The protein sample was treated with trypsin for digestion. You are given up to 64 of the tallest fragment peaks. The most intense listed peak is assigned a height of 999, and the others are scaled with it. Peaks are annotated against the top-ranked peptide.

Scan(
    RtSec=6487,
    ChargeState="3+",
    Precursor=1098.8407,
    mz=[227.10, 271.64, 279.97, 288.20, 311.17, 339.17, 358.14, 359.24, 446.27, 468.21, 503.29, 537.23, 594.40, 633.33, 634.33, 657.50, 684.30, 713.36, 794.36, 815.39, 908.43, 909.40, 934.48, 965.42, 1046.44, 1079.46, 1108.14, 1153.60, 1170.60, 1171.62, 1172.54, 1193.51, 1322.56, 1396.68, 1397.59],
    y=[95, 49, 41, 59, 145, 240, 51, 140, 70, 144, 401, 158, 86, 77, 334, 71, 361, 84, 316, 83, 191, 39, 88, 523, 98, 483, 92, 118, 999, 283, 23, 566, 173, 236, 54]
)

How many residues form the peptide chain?
Its length is 29 residues.

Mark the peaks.
288.20 y2 | 311.17 a3 | 339.17 b3 | 358.14 internal-PEM | 359.24 y3 | 446.27 y4 | 468.21 b4 | 503.29 y5 | 537.23 b5-H2O | 634.33 y6 | 684.30 b6-H2O | 794.36 y7 | 815.39 b7 | 965.42 y9 | 1079.46 y10 | 1153.60 b10-NH3 | 1170.60 b10 | 1193.51 y11 | 1322.56 b23-NH3(2+) | 1396.68 b12

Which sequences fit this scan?
  (-17.03)-QNIESFLNKLPEMFANNQNNGNC(+57.02)MGSALR (99%)

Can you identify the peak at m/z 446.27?
Peak m/z 446.27 -> y4: the last 4 residues (SALR), charge 1+.